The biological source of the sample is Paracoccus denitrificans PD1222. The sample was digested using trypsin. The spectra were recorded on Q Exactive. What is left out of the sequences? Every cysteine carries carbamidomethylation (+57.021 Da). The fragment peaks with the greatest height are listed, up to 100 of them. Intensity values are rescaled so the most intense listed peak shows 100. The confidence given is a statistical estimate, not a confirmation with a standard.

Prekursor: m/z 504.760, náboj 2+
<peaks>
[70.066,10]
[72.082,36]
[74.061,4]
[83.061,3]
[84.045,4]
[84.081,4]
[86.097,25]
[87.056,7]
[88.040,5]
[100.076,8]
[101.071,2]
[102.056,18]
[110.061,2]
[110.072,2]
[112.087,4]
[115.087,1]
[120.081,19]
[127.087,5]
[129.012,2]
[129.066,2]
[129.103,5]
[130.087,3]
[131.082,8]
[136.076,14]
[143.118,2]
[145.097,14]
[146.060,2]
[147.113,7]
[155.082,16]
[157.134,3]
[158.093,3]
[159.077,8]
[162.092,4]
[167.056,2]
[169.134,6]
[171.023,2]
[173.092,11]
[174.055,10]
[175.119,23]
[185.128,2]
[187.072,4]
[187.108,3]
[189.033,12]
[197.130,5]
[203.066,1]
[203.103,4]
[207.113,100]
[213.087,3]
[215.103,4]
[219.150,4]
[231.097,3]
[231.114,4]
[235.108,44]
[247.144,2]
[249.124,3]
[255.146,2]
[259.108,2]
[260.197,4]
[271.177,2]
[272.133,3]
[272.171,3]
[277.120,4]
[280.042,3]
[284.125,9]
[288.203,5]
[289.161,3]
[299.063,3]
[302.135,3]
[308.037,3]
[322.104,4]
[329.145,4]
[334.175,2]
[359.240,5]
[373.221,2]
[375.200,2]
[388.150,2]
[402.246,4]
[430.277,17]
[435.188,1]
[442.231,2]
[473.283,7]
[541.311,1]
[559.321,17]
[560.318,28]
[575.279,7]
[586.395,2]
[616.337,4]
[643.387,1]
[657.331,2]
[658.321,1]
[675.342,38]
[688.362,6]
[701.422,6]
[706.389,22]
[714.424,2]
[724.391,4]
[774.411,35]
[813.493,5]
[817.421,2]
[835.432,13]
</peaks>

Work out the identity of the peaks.
175.12 y1 +R, 289.16 y2 +N, 402.25 y3 +L, 473.28 y4 +A, 560.32 y5 +S, 675.34 y6 +D, 774.41 y7 +V, 235.11 b2 +SF, 334.18 b3 +V, 158.09 y1-NH3, 272.13 y2-NH3, 657.33 y6-H2O, 658.32 y6-NH3, 207.11 a2, 131.08 int(SA-CO), 157.13 int(AL-CO), 159.08 int(SA), 185.13 int(AL), 187.11 int(VD-CO), 203.07 int(DS), 215.10 int(VD), 219.15 int(FV-CO), 247.14 int(FV), 284.13 int(VDS-H2O), 302.14 int(VDS), 72.08 Imm-V, 86.10 Imm-L/I, 87.06 Imm-N, 88.04 Imm-D, 112.09 Imm-R-NH3, 120.08 Imm-F

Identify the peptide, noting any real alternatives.
1. SFVDSALNR (0.99)

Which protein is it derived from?
Binding-protein-dependent transport systems inner membrane component (Pden_1327, A1B1N8), residues 261 to 269.